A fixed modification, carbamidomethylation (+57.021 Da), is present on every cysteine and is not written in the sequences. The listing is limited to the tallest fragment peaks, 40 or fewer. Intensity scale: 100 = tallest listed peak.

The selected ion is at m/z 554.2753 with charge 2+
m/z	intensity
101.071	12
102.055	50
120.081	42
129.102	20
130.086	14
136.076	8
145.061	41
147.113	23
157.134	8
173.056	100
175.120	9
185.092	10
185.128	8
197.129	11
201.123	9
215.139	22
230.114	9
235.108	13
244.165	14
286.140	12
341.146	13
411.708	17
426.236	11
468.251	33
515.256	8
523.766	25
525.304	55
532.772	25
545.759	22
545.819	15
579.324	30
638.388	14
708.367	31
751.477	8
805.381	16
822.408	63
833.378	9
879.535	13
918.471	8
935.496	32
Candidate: (carb)-ELNEFREK
Estimated confidence: secure
Modified residues: carbamylation on the N-terminus; Chemical formula: C47H74N14O17; Calculated monoisotopic mass: 1106.5356 Da; Intensity explained: 63%; Cleavages seen: 5 of 7; Taxon: Homo sapiens; Neutral mass: 1106.536 Da
Peak labels: b1 (173.056) | y6 (822.408) | imm(E) (102.055) | imm(F) (120.081) | a1 (145.061) | y7^2 (468.251) | y7 (935.496) | y5 (708.367) | y4 (579.324) | y1 (147.113) | p-17^2 (545.759) | y1-18 (129.102) | y6^2 (411.708) | y6-17 (805.381) | y1-17 (130.086) | b2 (286.140) | y7-17 (918.471)

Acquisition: The sample was sourced from Homo sapiens. Sample conditions: material: cell line; strain: TOV112DR. Cleavage enzyme: trypsin. Fragmentation: HCD.